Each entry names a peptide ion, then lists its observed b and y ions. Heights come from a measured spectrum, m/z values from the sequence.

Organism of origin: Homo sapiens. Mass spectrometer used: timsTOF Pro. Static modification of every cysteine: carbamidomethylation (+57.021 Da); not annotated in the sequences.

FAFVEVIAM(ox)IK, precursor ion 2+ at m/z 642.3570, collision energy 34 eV
219.1128 443 "b2+"
260.1969 431 "y2+"
366.1812 295 "b3+"
465.2496 511 "b4+"
478.2694 420 "y4+"
591.3535 715 "y5+"
690.4219 874 "y6+"
693.3607 295 "b6+"
819.4645 783 "y7+"
877.4818 999 "b8+"
918.5328 114 "y8+"
1065.6013 352 "y9+"
1136.6384 261 "y10+"

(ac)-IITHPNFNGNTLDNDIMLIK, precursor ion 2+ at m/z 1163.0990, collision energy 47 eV
260.1969 604 "y2+"
269.1860 453 "b2+"
370.2336 779 "b3+"
373.2809 534 "y3+"
504.3214 407 "y4+"
507.2926 604 "b4+"
604.3453 999 "b5+"
617.4055 616 "y5+"
846.4753 732 "y7+"
865.4567 151 "b7+"
1251.6117 116 "b11+"

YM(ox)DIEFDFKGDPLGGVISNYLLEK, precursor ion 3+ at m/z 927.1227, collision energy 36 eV
311.1060 703 "b2+"
389.2395 647 "y3+"
426.1329 999 "b3+"
490.2766 561 "y8++"
539.2170 450 "b4+"
539.8108 401 "y9++"
568.3215 86 "y10++"
596.8323 351 "y11++"
665.3868 142 "y5+"
668.2596 173 "b5+"
689.2870 395 "b11++"
701.9006 345 "y13++"
737.8134 598 "b12++"
759.4141 389 "y14++"
779.4298 62 "y6+"
794.3554 518 "b13++"
815.3280 259 "b6+"
822.8661 444 "b14++"
851.3769 222 "b15++"
851.9724 222 "y16++"
866.4618 339 "y7+"
900.9111 426 "b16++"
925.5065 586 "y17++"
930.3550 136 "b7+"
957.4531 358 "b17++"
979.5459 382 "y8+"
983.0200 481 "y18++"
1000.9691 74 "b18++"
1056.5542 450 "y19++"
1057.9906 321 "b19++"
1077.4233 160 "b8+"
1078.6143 296 "y9+"
1121.0756 284 "y20++"
1135.6357 240 "y10+"
1177.6176 173 "y21++"
1192.6572 500 "y11+"
1235.1310 518 "y22++"
1252.6063 210 "b22++"
1317.1277 142 "b23++"
1377.5668 136 "b11+"
1587.7036 80 "b13+"

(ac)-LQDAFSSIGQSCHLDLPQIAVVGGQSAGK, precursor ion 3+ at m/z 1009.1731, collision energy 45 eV
275.1714 468 "y3+"
284.1605 404 "b2+"
362.2034 482 "y4+"
399.1874 985 "b3+"
470.2245 843 "b4+"
490.2620 333 "y5+"
547.2834 390 "y6+"
604.3049 453 "y7+"
606.3408 673 "y13++"
617.2930 369 "b5+"
662.8828 276 "y14++"
703.3734 794 "y8+"
704.3250 687 "b6+"
737.3250 404 "b13++"
791.3570 163 "b7+"
802.4418 439 "y9+"
845.4678 446 "y17++"
851.3805 269 "b15++"
873.4789 999 "y10+"
904.4411 78 "b8+"
907.9225 205 "b16++"
925.4831 602 "y18++"
956.4489 361 "b17++"
968.9991 411 "y19++"
986.5629 156 "y11+"
1020.4782 595 "b18++"
1033.0284 319 "y20++"
1061.5391 716 "y21++"
1089.5211 361 "b10+"
1112.5388 298 "b20++"
1114.6215 432 "y12+"
1118.0812 269 "y22++"
1161.5972 390 "y23++"
1162.0730 468 "b21++"
1176.5531 163 "b11+"
1205.1132 524 "y24++"
1211.6743 177 "y13+"
1278.6473 347 "y25++"
1314.1659 262 "y26++"
1324.7583 326 "y14+"
1371.6794 312 "y27++"
1439.7853 177 "y15+"
1473.6427 290 "b13+"

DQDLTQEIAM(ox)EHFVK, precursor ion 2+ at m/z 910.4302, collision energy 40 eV
246.1812 553 "y2+"
359.1198 999 "b3+"
393.2496 535 "y3+"
472.2038 98 "b4+"
530.3085 223 "y4+"
573.2515 455 "b5+"
659.3511 455 "y5+"
701.3101 410 "b6+"
806.3865 518 "y6+"
830.3527 687 "b7+"
877.4236 722 "y7+"
943.4367 571 "b8+"
990.5077 223 "y8+"
1014.4738 446 "b9+"
1119.5503 187 "y9+"
1247.6089 428 "y10+"
1348.6566 277 "y11+"
1427.6107 410 "b12+"

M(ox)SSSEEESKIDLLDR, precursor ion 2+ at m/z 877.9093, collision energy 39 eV
235.0747 262 "b2+"
290.1459 262 "y2+"
403.2299 333 "y3+"
409.1388 290 "b4+"
516.3140 369 "y4+"
538.1813 418 "b5+"
631.3409 623 "y5+"
667.2239 361 "b6+"
744.4250 999 "y6+"
796.2665 177 "b7+"
872.5200 255 "y7+"
959.5520 312 "y8+"
1011.3936 290 "b9+"
1088.5946 290 "y9+"
1239.5045 227 "b11+"
1346.6798 71 "y11+"
1352.5886 71 "b12+"
1433.7118 220 "y12+"

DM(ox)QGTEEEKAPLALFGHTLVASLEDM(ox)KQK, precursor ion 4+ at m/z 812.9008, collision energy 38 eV
263.0696 406 "b2+"
275.1714 878 "y2+"
391.1282 637 "b3+"
397.6893 604 "y6++"
532.7137 571 "b9++"
616.7586 999 "b11++"
665.3287 549 "y5+"
689.8660 505 "y12++"
708.8192 724 "b13++"
786.9061 878 "y14++"
794.3713 362 "y6+"
807.2825 417 "b7+"
860.4404 604 "y15++"
936.3251 252 "b8+"
952.5009 121 "y17++"
994.4874 494 "y8+"
1065.5245 439 "y9+"
1092.5358 812 "b20++"
1093.0879 516 "y20++"
1350.1471 593 "b25++"

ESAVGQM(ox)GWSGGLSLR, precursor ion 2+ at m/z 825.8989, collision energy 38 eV
217.0819 749 "b2+"
288.1190 549 "b3+"
288.2030 999 "y2+"
444.2089 937 "b5+"
572.2675 375 "b6+"
602.3621 475 "y6+"
689.3940 612 "y7+"
875.4734 125 "y8+"
932.4948 749 "y9+"
1079.5303 312 "y10+"
1264.6102 450 "y12+"

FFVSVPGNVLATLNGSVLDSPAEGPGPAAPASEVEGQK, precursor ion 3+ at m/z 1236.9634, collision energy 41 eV
295.1441 752 "b2+"
332.1928 990 "y3+"
345.1768 195 "y6++"
394.2125 919 "b3+"
461.2354 389 "y4+"
472.7378 495 "y9++"
481.2445 97 "b4+"
560.3038 433 "y5+"
580.3130 530 "b5+"
592.3013 592 "y12++"
669.3384 999 "y14++"
689.3464 460 "y6+"
697.8492 495 "y15++"
762.3704 539 "y16++"
776.3785 88 "y7+"
846.4154 566 "y18++"
847.4156 575 "y8+"
889.9314 424 "y19++"
944.4683 539 "y9+"
947.4449 513 "y20++"
947.4985 433 "b9+"
1003.9869 327 "y21++"
1015.5055 628 "y10+"
1060.5826 530 "b10+"
1125.5479 486 "y24++"
1131.6198 566 "b11+"
1182.5693 477 "y25++"
1239.1113 575 "y26++"
1240.6168 195 "y13+"
1325.1538 477 "y28++"
1337.6696 212 "y14+"
1381.6958 354 "y29++"
1394.6910 88 "y15+"
1431.2300 300 "y30++"
1459.7944 88 "b14+"

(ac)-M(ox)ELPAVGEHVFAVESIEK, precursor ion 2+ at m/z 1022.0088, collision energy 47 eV
319.0958 999 "b2+"
389.2395 356 "y3+"
432.1799 711 "b3+"
476.2715 491 "y4+"
529.2327 449 "b4+"
600.2698 466 "b5+"
605.3141 610 "y5+"
699.3382 212 "b6+"
704.3825 415 "y6+"
775.4196 85 "y7+"
922.4880 102 "y8+"
1021.5565 432 "y9+"
1022.4612 669 "b9+"
1121.5295 220 "b10+"
1158.6154 85 "y10+"
1268.5980 449 "b11+"
1287.6580 313 "y11+"
1344.6794 119 "y12+"
1438.7035 364 "b13+"
1611.8376 500 "y15+"

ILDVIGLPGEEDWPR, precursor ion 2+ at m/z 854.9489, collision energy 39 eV
227.1754 105 "b2+"
272.1717 132 "y2+"
342.2024 497 "b3+"
441.2708 808 "b4+"
458.2510 123 "y3+"
554.3548 123 "b5+"
573.2780 197 "y4+"
611.3763 887 "b6+"
702.3206 70 "y5+"
724.4603 595 "b7+"
821.5131 102 "b8+"
831.3632 118 "y6+"
888.3846 130 "y7+"
985.4374 999 "y8+"
1007.5771 114 "b10+"
1098.5215 77 "y9+"
1155.5430 302 "y10+"
1268.6270 153 "y11+"
1367.6954 186 "y12+"
1482.7223 58 "y13+"

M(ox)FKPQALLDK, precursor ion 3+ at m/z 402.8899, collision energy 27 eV
262.1397 851 "y2+"
375.2238 999 "y3+"
423.2061 590 "b3+"
488.3079 125 "y4+"
520.2588 136 "b4+"
559.3450 647 "y5+"
648.3174 454 "b5+"
687.4036 272 "y6+"
719.3545 511 "b6+"
784.4564 840 "y7+"

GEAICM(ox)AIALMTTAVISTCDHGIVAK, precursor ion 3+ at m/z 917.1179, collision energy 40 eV
258.1085 740 "b3+"
317.2183 740 "y3+"
371.1925 844 "b4+"
430.3024 207 "y4+"
487.3239 525 "y5+"
500.7477 680 "y9++"
531.2231 327 "b5+"
544.2637 999 "y10++"
600.8057 723 "y11++"
624.3828 456 "y6+"
650.3399 706 "y12++"
678.2585 517 "b6+"
736.3823 448 "y14++"
749.2957 413 "b7+"
786.9061 284 "y15++"
852.4264 465 "y16++"
862.3798 284 "b8+"
899.4404 250 "y8+"
908.9684 431 "y17++"
933.4169 465 "b9+"
944.4870 766 "y18++"
1001.0290 534 "y19++"
1036.5476 267 "y20++"
1046.5010 344 "b10+"
1087.5200 474 "y10+"
1110.0653 706 "y21++"
1190.0806 913 "y22++"
1200.6041 465 "y11+"
1278.5891 431 "b12+"
1370.7097 319 "y13+"